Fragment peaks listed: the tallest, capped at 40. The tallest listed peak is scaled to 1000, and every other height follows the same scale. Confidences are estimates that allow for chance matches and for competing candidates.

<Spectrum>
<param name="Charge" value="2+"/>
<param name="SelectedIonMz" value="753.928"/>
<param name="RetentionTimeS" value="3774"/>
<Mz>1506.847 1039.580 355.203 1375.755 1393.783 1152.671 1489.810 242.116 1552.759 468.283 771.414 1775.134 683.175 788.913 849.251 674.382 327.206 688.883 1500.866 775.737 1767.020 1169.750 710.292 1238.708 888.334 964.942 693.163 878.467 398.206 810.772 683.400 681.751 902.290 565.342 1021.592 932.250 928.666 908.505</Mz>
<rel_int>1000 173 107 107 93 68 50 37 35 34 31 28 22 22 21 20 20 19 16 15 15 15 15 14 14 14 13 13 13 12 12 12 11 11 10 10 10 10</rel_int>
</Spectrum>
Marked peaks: 398.206 = y(3) +EHL; 1039.580 = y(8); 1152.671 = y(9) +L; 1393.783 = y(11) +QI; 242.116 = b(2) +[Acetyl]-AQ; 355.203 = b(3) +I; 468.283 = b(4) +L; 565.342 = b(5) +P; 1238.708 = b(10); 1375.755 = b(11) +H; 1021.592 = y(8)-H2O; 688.883 = y(11)-NH3(2+); 327.206 = a(3); 1506.847 = prec; 771.414 = internal PIRFQE
Leading candidate: [Acetyl]-AQILPIRFQEHL
Confidence: secure, 99%
Close rivals: none
Modified residues: acetylation on the N-terminus; Molecular formula: C70H111N19O18; Bonds covered: 8 of 11; Protein: Clathrin heavy chain 1 (CLTC, Q00610); Residues: 2-13; Organism: Homo sapiens

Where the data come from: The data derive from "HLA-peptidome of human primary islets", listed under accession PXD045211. Source species: Homo sapiens. Islets lysed by bead beating in IGEPAL buffer; HLA-I complexes immunoprecipitated with W6/32 beads, peptides acid-eluted, 5 kDa filtered, C18 cleaned; nanoElute Aurora C18 60 min gradient on timsTOF SCP, DDA-PASEF. Conditions of this sample: material: pancreatic islets; clinical group: non-diabetic donor; treatment: none (untreated); extract: HLA class I-bound peptides (W6/32 immunoprecipitation). The peptides were analyzed without enzymatic digestion. The spectra were recorded on timsTOF SCP.